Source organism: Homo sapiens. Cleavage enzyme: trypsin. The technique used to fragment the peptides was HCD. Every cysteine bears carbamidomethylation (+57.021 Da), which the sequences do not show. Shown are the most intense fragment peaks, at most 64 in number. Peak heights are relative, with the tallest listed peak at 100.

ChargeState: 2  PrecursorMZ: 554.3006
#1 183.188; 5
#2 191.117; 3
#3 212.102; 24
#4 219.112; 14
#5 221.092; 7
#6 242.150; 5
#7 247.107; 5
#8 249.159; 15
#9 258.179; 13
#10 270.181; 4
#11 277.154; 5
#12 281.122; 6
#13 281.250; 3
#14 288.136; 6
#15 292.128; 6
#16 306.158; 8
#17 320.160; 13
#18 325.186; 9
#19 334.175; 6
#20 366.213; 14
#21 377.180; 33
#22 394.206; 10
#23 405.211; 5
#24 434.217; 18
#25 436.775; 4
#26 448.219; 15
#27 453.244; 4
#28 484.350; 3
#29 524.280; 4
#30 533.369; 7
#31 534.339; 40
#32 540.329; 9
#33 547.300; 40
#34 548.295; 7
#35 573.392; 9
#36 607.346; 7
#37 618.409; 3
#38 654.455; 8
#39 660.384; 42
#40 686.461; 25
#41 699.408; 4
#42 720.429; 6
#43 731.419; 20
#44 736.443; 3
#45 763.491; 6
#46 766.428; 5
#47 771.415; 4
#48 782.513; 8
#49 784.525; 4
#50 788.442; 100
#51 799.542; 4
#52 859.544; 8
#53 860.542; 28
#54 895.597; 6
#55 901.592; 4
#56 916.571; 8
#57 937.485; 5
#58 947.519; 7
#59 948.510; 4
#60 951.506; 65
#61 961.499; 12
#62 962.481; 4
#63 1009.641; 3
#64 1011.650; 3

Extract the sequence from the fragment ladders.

Precursor m/z 554.3006 at 2+ works out to 1106.587 Da neutral mass.

y series, C-terminal residue first, counted from water plus a proton (19.018):
y2 306.158: +287.140 = maybe M + R, or T + W; order not shown
y3 434.217: +128.059 = Q
y4 547.300: +113.083 = L/I
y5 660.384: +113.084 = L/I
y6 731.419: +71.035 = A
y7 788.442: +57.023 = G
y8 951.506: +163.064 = Y
Last y ion to whole peptide (MH+): 156.09 = maybe R, or G + V; order not shown

b ions, from the N-terminus, starting at a proton (1.007):
b2 320.160: +319.153 = maybe R + Y; order not shown
b3 377.180: +57.020 = G
b4 448.219: +71.039 = A

That gives [156.09]YGALLQ[287.140]; these steps do not settle the rest. Leu and Ile weigh the same, so both are written L.

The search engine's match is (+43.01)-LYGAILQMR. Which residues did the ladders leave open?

156.09 Da is (+43.01)-L, whose residues add up to 156.090.
287.140 Da is MR, whose residues add up to 287.142.
Calculated mass 1106.591 Da; observed 1106.587 Da.

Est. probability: 0.99
Annotation: 306.158 [y2]; 434.217 [y3]; 547.300 [y4]; 660.384 [y5]; 731.419 [y6]; 366.213 [y6^2+]; 788.442 [y7]; 951.506 [y8]; 320.160 [b2]; 377.180 [b3]; 448.219 [b4]; 771.415 [y7-NH3]; 221.092 [int YG]; 242.150 [int LQ]; 292.128 [int YGA]; 405.211 [int YGAI]